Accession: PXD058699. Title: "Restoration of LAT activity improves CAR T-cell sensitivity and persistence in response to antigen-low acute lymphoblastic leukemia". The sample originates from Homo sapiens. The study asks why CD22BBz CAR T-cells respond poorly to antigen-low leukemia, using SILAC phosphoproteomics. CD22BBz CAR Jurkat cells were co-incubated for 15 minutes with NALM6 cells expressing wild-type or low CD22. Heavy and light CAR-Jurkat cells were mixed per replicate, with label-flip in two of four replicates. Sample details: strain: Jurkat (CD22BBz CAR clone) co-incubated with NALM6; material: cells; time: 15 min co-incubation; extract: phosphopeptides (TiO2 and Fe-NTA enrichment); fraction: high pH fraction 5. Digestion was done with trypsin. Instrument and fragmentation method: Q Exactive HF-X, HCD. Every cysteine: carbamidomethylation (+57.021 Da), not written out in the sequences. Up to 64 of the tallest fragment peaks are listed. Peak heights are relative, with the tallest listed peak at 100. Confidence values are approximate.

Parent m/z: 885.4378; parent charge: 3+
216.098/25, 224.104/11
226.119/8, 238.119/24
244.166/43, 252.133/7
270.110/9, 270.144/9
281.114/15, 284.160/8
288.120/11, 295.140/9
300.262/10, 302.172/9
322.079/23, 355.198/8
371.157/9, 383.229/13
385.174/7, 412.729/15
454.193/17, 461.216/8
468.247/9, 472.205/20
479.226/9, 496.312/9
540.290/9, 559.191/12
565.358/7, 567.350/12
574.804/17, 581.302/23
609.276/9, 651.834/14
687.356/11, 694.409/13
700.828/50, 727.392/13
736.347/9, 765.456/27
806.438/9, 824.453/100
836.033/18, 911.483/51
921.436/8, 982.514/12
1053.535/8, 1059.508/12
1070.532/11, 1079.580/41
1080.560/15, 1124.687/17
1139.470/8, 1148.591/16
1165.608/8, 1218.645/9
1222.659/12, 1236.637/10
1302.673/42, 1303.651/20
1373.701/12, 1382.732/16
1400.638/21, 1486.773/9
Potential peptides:
* ADTTTPTPTAILAPGS[Phospho]PASPPGSLEPK, 0.90
Calculated mass: 2653.2888 Da; Intensity explained: 63%; Source protein: Bromodomain-containing protein 2 (BRD2, P25440); Neutral mass: 2653.292 Da
Peaks accounted for:
216.098/25 = ?, 224.104/11 = ?
226.119/8 = internal APG, 238.119/24 = ?
244.166/43 = y2, 252.133/7 = internal PPG
270.110/9 = b3-18, 270.144/9 = internal PTA
281.114/15 = ?, 284.160/8 = ?
288.120/11 = b3, 295.140/9 = ?
300.262/10 = ?, 302.172/9 = ?
322.079/23 = internal PGS[Phospho], 355.198/8 = y3-18
371.157/9 = b4-18, 383.229/13 = internal PTAI
385.174/7 = ?, 412.729/15 = y8^2+
454.193/17 = ?, 461.216/8 = ?
468.247/9 = internal PTPTA, 472.205/20 = b5-18
479.226/9 = ?, 496.312/9 = internal PTAIL
540.290/9 = y11^2+, 559.191/12 = ?
565.358/7 = ?, 567.350/12 = internal PTAILA
574.804/17 = y12-98^2+, 581.302/23 = ?
609.276/9 = ?, 651.834/14 = y14-98^2+
687.356/11 = y15-98^2+, 694.409/13 = ?
700.828/50 = y14^2+, 727.392/13 = y7
736.347/9 = y15^2+, 765.456/27 = ?
806.438/9 = y8-18, 824.453/100 = y8
836.033/18 = ?, 911.483/51 = y9
921.436/8 = ?, 982.514/12 = y10
1053.535/8 = ?, 1059.508/12 = ?
1070.532/11 = b11, 1079.580/41 = y11
1080.560/15 = ?, 1124.687/17 = ?
1139.470/8 = ?, 1148.591/16 = y12-98
1165.608/8 = b12-18, 1218.645/9 = ?
1222.659/12 = ?, 1236.637/10 = b13-18
1302.673/42 = y14-98, 1303.651/20 = ?
1373.701/12 = y15-98, 1382.732/16 = ?
1400.638/21 = y14, 1486.773/9 = y16-98